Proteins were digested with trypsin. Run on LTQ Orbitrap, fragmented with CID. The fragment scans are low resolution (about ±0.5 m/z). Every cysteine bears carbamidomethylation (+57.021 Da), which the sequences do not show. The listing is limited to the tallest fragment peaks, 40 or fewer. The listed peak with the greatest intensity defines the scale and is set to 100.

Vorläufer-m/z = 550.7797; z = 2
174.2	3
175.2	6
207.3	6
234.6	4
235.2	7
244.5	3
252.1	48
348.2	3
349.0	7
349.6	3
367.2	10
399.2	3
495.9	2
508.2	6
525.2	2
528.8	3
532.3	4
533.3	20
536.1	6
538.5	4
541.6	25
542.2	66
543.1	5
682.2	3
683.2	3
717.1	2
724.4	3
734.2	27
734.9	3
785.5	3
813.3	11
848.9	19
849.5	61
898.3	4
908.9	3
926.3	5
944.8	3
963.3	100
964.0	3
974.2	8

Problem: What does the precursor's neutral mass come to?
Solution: 1099.545 Da, from (m/z − 1.00728) × 2.

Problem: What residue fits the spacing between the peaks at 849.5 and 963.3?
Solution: The peaks are 113.8 apart, matching asparagine (N) with residue mass 114.0.

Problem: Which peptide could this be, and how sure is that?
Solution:
- HNDGEFIIR - 99%

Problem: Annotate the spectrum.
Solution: y1 = 175.2; b2-NH3 = 235.2; b2 = 252.1; b3 = 367.2; a5 = 525.2; b5-NH3 = 536.1; prec-H2O^2 = 542.2; b6-H2O = 682.2; b6-NH3 = 683.2; y6 = 734.2; b7 = 813.3; y7 = 849.5; b8 = 926.3; y8 = 963.3

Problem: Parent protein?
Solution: Glutamate--tRNA ligase (gltX, A0A2T5IJI4), residues 34 to 42.

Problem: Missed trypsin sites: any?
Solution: No missed cleavages.

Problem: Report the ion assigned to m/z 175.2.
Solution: That peak, m/z 175.2, is y1: the last residue (R), charge 1+.